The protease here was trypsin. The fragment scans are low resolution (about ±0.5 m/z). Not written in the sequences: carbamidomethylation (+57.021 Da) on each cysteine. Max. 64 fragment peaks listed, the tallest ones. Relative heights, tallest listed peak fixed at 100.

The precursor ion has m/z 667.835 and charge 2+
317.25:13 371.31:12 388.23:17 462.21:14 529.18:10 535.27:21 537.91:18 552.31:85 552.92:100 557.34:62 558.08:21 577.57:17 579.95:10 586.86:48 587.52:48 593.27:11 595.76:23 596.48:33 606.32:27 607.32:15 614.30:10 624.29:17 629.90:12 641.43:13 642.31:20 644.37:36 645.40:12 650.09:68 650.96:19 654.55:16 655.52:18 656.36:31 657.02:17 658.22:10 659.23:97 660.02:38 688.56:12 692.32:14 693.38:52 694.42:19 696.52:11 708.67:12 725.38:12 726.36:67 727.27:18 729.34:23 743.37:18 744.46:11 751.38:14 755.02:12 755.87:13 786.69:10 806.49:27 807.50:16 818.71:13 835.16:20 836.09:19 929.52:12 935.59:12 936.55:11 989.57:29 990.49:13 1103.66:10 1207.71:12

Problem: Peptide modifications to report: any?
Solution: The answer is no.

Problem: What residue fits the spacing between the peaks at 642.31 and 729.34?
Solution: The distance between the peaks is 87.03, which fits the residue mass of serine (S), 87.03.

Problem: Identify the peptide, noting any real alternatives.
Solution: GSSPAELSAFAAAR 0.99

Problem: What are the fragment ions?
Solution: 317.25 -> y3 | 388.23 -> y4 | 529.18 -> b6 | 535.27 -> y5 | 552.31 -> y11²⁺ | 606.32 -> y6 | 614.30 -> a7 | 624.29 -> b7-H2O | 642.31 -> b7 | 659.23 -> p-H2O²⁺ | 693.38 -> y7 | 694.42 -> y7 isotope | 729.34 -> b8 | 806.49 -> y8 | 807.50 -> y8 isotope | 929.52 -> b10-H2O | 935.59 -> y9 | 1103.66 -> y11

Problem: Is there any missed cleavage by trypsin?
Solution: None were missed.

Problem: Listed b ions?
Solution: b6, b7 and b8.

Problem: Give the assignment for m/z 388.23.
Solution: The ion observed at m/z 388.23 is y4. It represents the last 4 residues (AAAR), charge 1+.

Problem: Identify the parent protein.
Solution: EngB-type G domain-containing protein (CHLRE_12g524950v5, A0A2K3D4C9), residues 189 to 202.